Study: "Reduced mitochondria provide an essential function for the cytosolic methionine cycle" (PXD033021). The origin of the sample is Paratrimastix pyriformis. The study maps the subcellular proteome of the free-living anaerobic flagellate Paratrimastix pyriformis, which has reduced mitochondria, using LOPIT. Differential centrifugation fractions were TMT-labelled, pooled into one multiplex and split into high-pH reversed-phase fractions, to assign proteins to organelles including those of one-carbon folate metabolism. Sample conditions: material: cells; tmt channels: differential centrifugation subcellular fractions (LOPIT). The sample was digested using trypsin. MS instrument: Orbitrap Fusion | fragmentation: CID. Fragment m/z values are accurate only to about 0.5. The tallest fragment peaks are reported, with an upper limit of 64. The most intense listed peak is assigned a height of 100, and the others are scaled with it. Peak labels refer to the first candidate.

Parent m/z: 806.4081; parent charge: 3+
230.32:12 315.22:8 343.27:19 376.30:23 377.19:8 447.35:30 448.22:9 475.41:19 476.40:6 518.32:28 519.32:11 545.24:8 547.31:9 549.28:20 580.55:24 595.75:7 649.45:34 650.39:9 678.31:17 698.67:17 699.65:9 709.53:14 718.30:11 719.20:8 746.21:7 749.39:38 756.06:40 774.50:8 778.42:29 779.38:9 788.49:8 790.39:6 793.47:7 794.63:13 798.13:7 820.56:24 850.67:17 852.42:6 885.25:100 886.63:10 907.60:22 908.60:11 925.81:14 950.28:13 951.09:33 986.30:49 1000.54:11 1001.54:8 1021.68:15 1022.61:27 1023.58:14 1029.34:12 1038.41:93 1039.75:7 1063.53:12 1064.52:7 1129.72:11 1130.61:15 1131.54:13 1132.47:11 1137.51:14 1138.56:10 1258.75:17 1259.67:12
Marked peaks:
- 376.30: y1 +K(tmt)
- 447.35: y2 +A
- 518.32: y3 +A
- 649.45: y4 +M
- 778.42: y5 +E
- 907.60: y6 +E
- 1022.61: y7 +D
- 580.55: y8^2 +H
- 709.53: y10^2 +EE
- 925.81: y14^2
- 1038.41: y16^2 +PQ
- 343.27: b1 +(tmt)-I
- 1000.54: b7
- 1129.72: b8 +E
- 1258.75: b9 +E
- 698.67: b10^2 +H
- 756.06: b11^2 +D
- 820.56: b12^2 +E
- 885.25: b13^2 +E
- 986.30: b15^2 +MA
- 1021.68: b16^2 +A
- 315.22: a1
- 377.19: y1 M+1
- 448.22: y2 M+1
- 519.32: y3 M+1
- 650.39: y4 M+1
- 779.38: y5 M+1
- 908.60: y6 M+1
- 1001.54: b7 M+1
- 1023.58: y7 M+1
- 1259.67: b9 M+1
Peptide candidates:
#1 (tmt)-IPQFGLDEEHDEEMAAK(tmt): confident
Molecular formula: C100[13C]8H167N23[15N]2O35S; Calculated mass: 2416.1986 Da; Mass error: +1.6 ppm; Protein's organism: Paratrimastix pyriformis